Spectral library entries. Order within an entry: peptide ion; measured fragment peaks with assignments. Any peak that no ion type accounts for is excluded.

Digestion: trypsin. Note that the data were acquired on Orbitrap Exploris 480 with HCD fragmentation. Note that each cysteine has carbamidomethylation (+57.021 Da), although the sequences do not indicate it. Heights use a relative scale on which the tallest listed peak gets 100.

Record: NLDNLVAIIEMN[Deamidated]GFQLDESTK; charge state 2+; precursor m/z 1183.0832
200.139:40 a(2), 228.134:55 b(2), 230.077:20 internal DN, 325.149:7 b(3)-H2O, 327.202:15 internal NLV, 335.192:14 y(3), 343.160:50 b(3), 398.239:11 internal NLVA, 440.177:15 b(4)-NH3, 442.229:15 internal DNLV,
446.225:8 y(4)-H2O, 456.243:12 internal LDNL, 457.203:42 b(4), 464.235:22 y(4), 542.293:24 a(5), 553.261:36 b(5)-NH3, 570.288:86 b(5), 579.261:33 y(5), 652.329:30 b(6)-NH3, 669.357:27 b(6),
692.345:29 y(6), 723.366:43 b(7)-NH3, 740.395:26 b(7), 803.376:11 y(7)-NH3, 820.403:20 y(7), 836.451:21 b(8)-NH3, 853.477:20 b(8), 967.465:15 y(8), 1024.493:100 y(9), 1121.502:9 y(10)-H2O,
1139.521:87 y(10), 1270.563:59 y(11), 1381.595:19 y(12)-H2O, 1399.607:67 y(12), 1494.681:7 y(13)-H2O, 1495.675:7 y(13)-H2O 13C, 1512.687:96 y(13), 1625.777:45 y(14), 1679.784:9 y(15)-NH3, 1696.821:74 y(15)
Confidence: 0.99